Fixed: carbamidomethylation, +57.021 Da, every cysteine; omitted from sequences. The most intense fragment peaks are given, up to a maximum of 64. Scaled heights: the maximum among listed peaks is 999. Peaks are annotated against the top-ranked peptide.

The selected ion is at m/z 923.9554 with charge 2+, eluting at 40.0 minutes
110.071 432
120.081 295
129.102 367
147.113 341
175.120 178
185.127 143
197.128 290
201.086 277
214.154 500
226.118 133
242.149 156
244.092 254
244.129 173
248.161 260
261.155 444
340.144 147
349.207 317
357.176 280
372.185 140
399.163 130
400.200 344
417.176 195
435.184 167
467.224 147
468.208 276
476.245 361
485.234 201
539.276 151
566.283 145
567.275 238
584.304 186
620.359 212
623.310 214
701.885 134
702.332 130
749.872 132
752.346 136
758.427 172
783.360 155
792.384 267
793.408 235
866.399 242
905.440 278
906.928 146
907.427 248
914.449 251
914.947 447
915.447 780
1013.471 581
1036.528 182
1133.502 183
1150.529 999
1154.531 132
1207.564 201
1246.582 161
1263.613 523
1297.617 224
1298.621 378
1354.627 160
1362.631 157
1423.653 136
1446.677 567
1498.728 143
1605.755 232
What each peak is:
| m/z | ion |
|---|---|
| 147.113 | y1 |
| 261.155 | y2 |
| 476.245 | y4 |
| 623.310 | y5 |
| 752.346 | y6 |
| 866.399 | y7 |
| 1013.471 | y8 |
| 1150.529 | y9 |
| 1263.613 | y10 |
| 1605.755 | y13 |
| 242.149 | b2 |
| 357.176 | b3 |
| 485.234 | b4 |
| 584.304 | b5 |
| 129.102 | y1-H2O |
| 244.129 | y2-NH3 |
| 372.185 | y3-NH3 |
| 1133.502 | y9-NH3 |
| 1246.582 | y10-NH3 |
| 340.144 | b3-NH3 |
| 467.224 | b4-H2O |
| 468.208 | b4-NH3 |
| 567.275 | b5-NH3 |
| 539.276 | b9-H2O²⁺ |
| 1207.564 | b10-NH3 |
| 1354.627 | b11-NH3 |
| 214.154 | a2 |
| 914.947 | prec-H2O²⁺ |
| 915.447 | prec-NH3²⁺ |
| 244.092 | int DQ |
| 110.071 | immonium H |
| 120.081 | immonium F |
First choice: QIDQVLHFNEFSQNK
Match confidence: almost certain
Close rivals: none
Elemental formula: C82H123N23O26
Monoisotopic mass: 1845.9010 Da
Mass error: -2.6 ppm
Cleavages seen: 12 of 14
Source protein: Serpin family B member 12 (SERPINB12, E1BDF5)
Location: 53-67
Taxon: Bos taurus
Observed mass: 1845.896 Da
Order taken from the database: Q1-I2, S12-Q13

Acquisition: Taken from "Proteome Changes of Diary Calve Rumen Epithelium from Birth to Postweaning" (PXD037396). Sample species: Bos taurus. Experimental condition: strain: Holstein; material: rumen epithelium. Protease used: trypsin. How were the spectra acquired? On Q Exactive HF, using HCD.